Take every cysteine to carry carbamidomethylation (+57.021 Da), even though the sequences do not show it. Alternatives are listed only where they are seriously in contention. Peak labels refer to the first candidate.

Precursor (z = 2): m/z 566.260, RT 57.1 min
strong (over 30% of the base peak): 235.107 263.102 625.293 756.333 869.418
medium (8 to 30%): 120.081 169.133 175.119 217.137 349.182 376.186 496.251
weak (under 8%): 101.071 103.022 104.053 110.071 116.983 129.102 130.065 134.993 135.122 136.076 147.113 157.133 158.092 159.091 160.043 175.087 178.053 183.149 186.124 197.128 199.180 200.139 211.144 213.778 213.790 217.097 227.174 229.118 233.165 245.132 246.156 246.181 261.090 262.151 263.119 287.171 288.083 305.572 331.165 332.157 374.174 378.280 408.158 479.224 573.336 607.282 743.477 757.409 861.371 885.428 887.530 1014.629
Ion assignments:
235.107 → a2
756.333 → y6
263.102 → b2
625.293 → y5
869.418 → y7
496.251 → y4
120.081 → imm. F
376.186 → b3
175.119 → y1
217.137 → int(LM-CO)
349.182 → y3
261.090 → int(ME)
104.053 → imm. M
607.282 → y5-H2O
245.132 → int(LM)
158.092 → y1-NH3
332.157 → y3-NH3
262.151 → y2
479.224 → y4-NH3
408.158 → int(MEF)
374.174 → int(LME)
Best candidate: DFLMEFSSR (99%)
Modified residues: none; Calculated mass: 1130.5066 Da; Share of listed intensity explained: 79%; Bonds covered: 7 of 8; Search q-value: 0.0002; Precursor neutral mass: 1130.505 Da; Order taken from the database: D1-F2

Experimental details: The analysed material came from Mus musculus. Protease for the digest: trypsin. Note that fragmentation was by HCD.